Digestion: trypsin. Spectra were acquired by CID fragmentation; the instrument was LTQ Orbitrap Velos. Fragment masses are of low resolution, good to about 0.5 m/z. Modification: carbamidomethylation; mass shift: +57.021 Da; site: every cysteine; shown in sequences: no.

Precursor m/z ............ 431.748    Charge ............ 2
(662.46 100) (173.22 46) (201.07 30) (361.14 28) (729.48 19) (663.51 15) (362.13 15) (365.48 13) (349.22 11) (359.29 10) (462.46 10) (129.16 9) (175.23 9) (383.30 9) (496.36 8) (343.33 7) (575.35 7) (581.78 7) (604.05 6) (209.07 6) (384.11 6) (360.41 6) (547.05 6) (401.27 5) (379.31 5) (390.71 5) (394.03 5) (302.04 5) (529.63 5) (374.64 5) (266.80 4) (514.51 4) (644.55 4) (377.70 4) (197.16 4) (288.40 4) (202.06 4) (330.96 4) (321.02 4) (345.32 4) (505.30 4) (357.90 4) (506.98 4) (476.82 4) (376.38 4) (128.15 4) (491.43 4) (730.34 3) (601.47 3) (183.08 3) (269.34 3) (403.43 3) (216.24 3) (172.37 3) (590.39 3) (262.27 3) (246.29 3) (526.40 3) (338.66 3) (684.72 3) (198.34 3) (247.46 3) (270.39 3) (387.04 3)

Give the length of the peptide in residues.
Its length is 8 residues.

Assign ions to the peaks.
a2 173.22, b2-H2O 183.08, b2 201.07, y2 262.27, y3 349.22, b7++ 365.48, b4-H2O 383.30, b4 401.27, y4 462.46, b5-H2O 496.36, y5 575.35, b6 601.47, y6 662.46, y6 iso1 663.51, b7 729.48, b7 iso1 730.34

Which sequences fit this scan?
TVSLLSKD, high, 99%

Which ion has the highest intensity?
The signal at m/z 662.46 is annotated y6: the last 6 residues (SLLSKD), charge 1+.

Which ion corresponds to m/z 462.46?
The annotation at m/z 462.46 is y4, which stands for the last 4 residues (LSKD), charge 1+.

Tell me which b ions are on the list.
b2, b4, b6 and b7.